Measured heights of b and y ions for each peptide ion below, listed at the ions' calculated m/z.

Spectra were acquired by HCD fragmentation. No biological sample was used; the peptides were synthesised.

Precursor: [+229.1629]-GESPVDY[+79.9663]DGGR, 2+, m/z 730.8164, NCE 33
175.119 [90] = y1
232.140 [30] = y2
287.192 [40] = b1
289.162 [999] = y3
404.189 [70] = y4
416.234 [180] = b2
503.266 [190] = b3
647.219 [390] = y5
699.387 [90] = b5
762.245 [40] = y6
814.414 [440] = b6
958.367 [70] = y8
1045.399 [70] = y9
1057.444 [50] = b7
1172.471 [300] = b8
1229.492 [20] = b9
1286.514 [30] = b10

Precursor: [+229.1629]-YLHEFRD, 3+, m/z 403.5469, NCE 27
134.045 [10] = y1
290.146 [30] = y2
322.192 [390] = b3 2+
352.162 [270] = y5 2+
386.713 [120] = b4 2+
393.234 [500] = b1
408.704 [40] = y6 2+
437.214 [430] = y3
460.247 [10] = b5 2+
506.318 [999] = b2
566.257 [859] = y4
643.377 [50] = b3
703.316 [110] = y5

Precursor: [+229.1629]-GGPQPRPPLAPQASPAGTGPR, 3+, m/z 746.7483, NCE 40
175.119 [170] = y1
272.172 [110] = y2
287.192 [180] = b1
328.180 [30] = y7 2+
329.193 [110] = y3
344.213 [350] = b2
371.696 [20] = y8 2+
411.743 [380] = b6 2+
430.241 [60] = y4
441.266 [70] = b3
460.269 [30] = b7 2+
471.244 [20] = y10 2+
487.262 [100] = y5
519.770 [70] = y11 2+
555.289 [20] = y12 2+
558.299 [80] = y6
565.338 [210] = b9 2+
569.324 [999] = b4
600.856 [500] = b10 2+
649.383 [100] = b11 2+
655.352 [420] = y7
660.357 [20] = y14 2+
666.377 [80] = b5
708.883 [230] = y15 2+
713.412 [390] = b12 2+
742.384 [290] = y8
748.930 [320] = b13 2+
792.446 [390] = b14 2+
813.421 [380] = y9
822.478 [120] = b6
835.460 [130] = y17 2+
876.491 [70] = b16 2+
905.002 [90] = b17 2+
941.480 [190] = y10
948.016 [110] = y19 2+
955.526 [60] = b18 2+
976.527 [110] = y20 2+
984.037 [30] = b19 2+
1016.584 [30] = b8
1032.563 [170] = b20 2+
1038.533 [999] = y11
1109.570 [320] = y12
1129.668 [40] = b9
1200.705 [140] = b10
1222.654 [110] = y13
1319.707 [200] = y14
1416.759 [629] = y15
1583.885 [20] = b14

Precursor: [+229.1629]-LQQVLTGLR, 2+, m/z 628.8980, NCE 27
175.119 [969] = y1
343.254 [819] = b1
345.224 [80] = y3
446.272 [130] = y4
471.313 [360] = b2
559.356 [220] = y5
599.371 [310] = b3
658.425 [210] = y6
698.440 [549] = b4
786.483 [410] = y7
811.524 [719] = b5
912.572 [380] = b6
914.542 [999] = y8
969.593 [509] = b7
1082.677 [629] = b8

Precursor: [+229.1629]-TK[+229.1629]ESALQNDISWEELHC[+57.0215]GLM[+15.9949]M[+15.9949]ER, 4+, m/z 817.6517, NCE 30
175.119 [120] = y1
304.162 [20] = y2
331.218 [10] = b1
344.742 [30] = b2 2+
409.263 [110] = b3 2+
451.197 [30] = y3
452.779 [70] = b4 2+
464.688 [10] = y7 2+
488.297 [170] = b5 2+
533.217 [370] = y8 2+
544.839 [250] = b6 2+
589.759 [160] = y9 2+
598.232 [60] = y4
608.869 [260] = b7 2+
665.890 [100] = b8 2+
711.316 [30] = y5
718.802 [40] = y11 2+
723.404 [999] = b9 2+
768.338 [240] = y6
779.946 [609] = b10 2+
780.746 [270] = b16 3+
811.842 [30] = y12 2+
823.462 [699] = b11 2+
834.090 [200] = b17 3+
853.097 [80] = b18 3+
855.358 [80] = y13 2+
890.791 [90] = b19 3+
911.900 [110] = y14 2+
916.501 [220] = b12 2+
928.369 [440] = y7
939.803 [50] = b20 3+
969.413 [30] = y15 2+
975.588 [30] = b5
979.796 [10] = y22 3+
981.023 [320] = b13 2+
988.815 [10] = b21 3+
1026.435 [50] = y16 2+
1031.829 [60] = b22 3+
1045.544 [879] = b14 2+
1065.427 [290] = y8
1090.464 [20] = y17 2+
1102.086 [400] = b15 2+
1147.006 [20] = y18 2+
1170.615 [10] = b16 2+
1178.511 [60] = y9
1216.730 [20] = b7
1307.554 [50] = y10
1436.597 [30] = y11
1445.800 [10] = b9

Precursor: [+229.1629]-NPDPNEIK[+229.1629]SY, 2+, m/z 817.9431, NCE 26
344.213 [360] = b1
441.266 [20] = b2
540.300 [20] = y7 2+
556.293 [819] = b3
626.371 [80] = y3
646.340 [60] = y9 2+
683.890 [170] = b8 2+
727.406 [140] = b9 2+
739.455 [80] = y4
767.389 [20] = b5
868.498 [20] = y5
896.431 [80] = b6
1009.515 [40] = b7
1079.593 [999] = y7
1194.620 [20] = y8
1291.673 [460] = y9

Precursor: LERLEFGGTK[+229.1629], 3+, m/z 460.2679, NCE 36
239.165 [60] = y2 2+
243.134 [60] = b2
321.184 [10] = b5 2+
376.276 [999] = y1
399.235 [200] = b3
477.323 [250] = y2
490.784 [20] = y7 2+
512.319 [90] = b4
534.345 [270] = y3
568.835 [60] = y8 2+
591.366 [400] = y4
633.356 [130] = y9 2+
641.362 [589] = b5
738.435 [70] = y5
788.430 [70] = b6
845.452 [70] = b7
902.473 [70] = b8

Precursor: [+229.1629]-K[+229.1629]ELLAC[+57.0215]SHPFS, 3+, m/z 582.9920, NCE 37
106.050 [10] = y1
253.118 [440] = y2
294.218 [70] = b1 2+
350.171 [649] = y3
358.739 [340] = b2 2+
415.281 [470] = b3 2+
471.823 [619] = b4 2+
507.342 [739] = b5 2+
587.357 [999] = b6 2+
630.873 [849] = b7 2+
699.402 [150] = b8 2+
716.471 [110] = b2
829.555 [130] = b3
942.639 [140] = b4
1013.676 [140] = b5
1173.707 [80] = b6
1260.739 [120] = b7

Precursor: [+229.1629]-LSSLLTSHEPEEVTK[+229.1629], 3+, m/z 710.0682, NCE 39
343.254 [370] = b1
376.276 [599] = y1
430.286 [50] = b2
466.269 [60] = y6 2+
477.323 [519] = y2
517.318 [160] = b3
534.816 [120] = b8 2+
576.392 [270] = y3
599.337 [260] = b9 2+
630.402 [480] = b4
647.864 [30] = b10 2+
705.434 [220] = y4
743.486 [400] = b5
776.906 [20] = b12 2+
834.477 [130] = y5
844.534 [270] = b6
931.530 [999] = y6
1060.572 [60] = y7
1068.625 [30] = b8
1197.668 [40] = b9

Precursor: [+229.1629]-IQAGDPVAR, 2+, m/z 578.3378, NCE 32
175.119 [90] = y1
343.254 [90] = b1
442.277 [999] = y4
471.313 [40] = b2
542.350 [20] = b3
599.371 [10] = b4
614.326 [10] = y6
685.363 [20] = y7
714.398 [879] = b5
813.421 [60] = y8
910.520 [40] = b7
981.557 [30] = b8

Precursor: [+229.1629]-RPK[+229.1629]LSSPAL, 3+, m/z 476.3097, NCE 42
132.102 [871] = y1
193.639 [267] = b1 2+
203.139 [267] = y2
300.192 [651] = y3
386.271 [674] = b1
420.795 [197] = b3 2+
472.803 [174] = y7 2+
483.324 [151] = b2
520.853 [709] = b5 2+
564.369 [999] = b6 2+
612.895 [279] = b7 2+
648.414 [151] = b8 2+
944.598 [116] = y7

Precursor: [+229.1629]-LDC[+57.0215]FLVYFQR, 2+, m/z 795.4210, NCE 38
175.119 [669] = y1
303.178 [110] = y2
343.254 [310] = b1
450.246 [130] = y3
458.281 [719] = b2
613.309 [190] = y4
618.312 [270] = b3
712.378 [160] = y5
765.380 [699] = b4
825.462 [140] = y6
878.464 [999] = b5
972.530 [120] = y7
977.533 [699] = b6
1132.561 [559] = y8
1140.596 [260] = b7
1247.588 [250] = y9
1287.665 [60] = b8